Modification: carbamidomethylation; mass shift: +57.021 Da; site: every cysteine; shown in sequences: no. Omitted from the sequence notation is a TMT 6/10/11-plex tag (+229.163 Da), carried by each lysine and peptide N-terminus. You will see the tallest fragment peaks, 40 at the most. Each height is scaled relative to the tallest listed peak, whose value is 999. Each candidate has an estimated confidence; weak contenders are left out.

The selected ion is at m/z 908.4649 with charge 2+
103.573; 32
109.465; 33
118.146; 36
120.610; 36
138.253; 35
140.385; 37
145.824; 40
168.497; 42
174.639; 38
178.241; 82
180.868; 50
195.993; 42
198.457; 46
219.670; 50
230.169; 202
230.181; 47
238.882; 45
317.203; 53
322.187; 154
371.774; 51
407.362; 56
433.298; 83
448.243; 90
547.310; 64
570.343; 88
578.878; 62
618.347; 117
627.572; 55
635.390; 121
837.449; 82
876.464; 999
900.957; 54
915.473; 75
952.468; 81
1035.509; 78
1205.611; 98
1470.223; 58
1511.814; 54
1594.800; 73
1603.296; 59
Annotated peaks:
ion	m/z
prec-CH4SO^2	876.464
intact tag	230.169
y4	635.390
b4	618.347
y10-CH4SO	1205.611
b2	448.243
y2	433.298
y6	837.449
y7	952.468
y8-CH4SO	1035.509
b7-CH4SO	915.473
b3	547.310
b1	317.203
Leading candidate: SMVAVM[+15.9949]DSDTTGK
Probability: 99%
Close rivals: n/a
Modifications: oxidation on M6
Monoisotopic mass: 1814.9160 Da
Bonds covered: 8 of 12
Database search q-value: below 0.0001
Neutral mass: 1814.915 Da
Order not fixed by the main ion series: V5-M6, S8-D9, G12-K13

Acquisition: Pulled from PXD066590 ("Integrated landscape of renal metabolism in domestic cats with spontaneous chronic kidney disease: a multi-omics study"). Taxonomy: Felis catus. Experimental condition: material: kidney cortex. Protein digestion was performed with trypsin. Analysis was carried out on Orbitrap Fusion Lumos.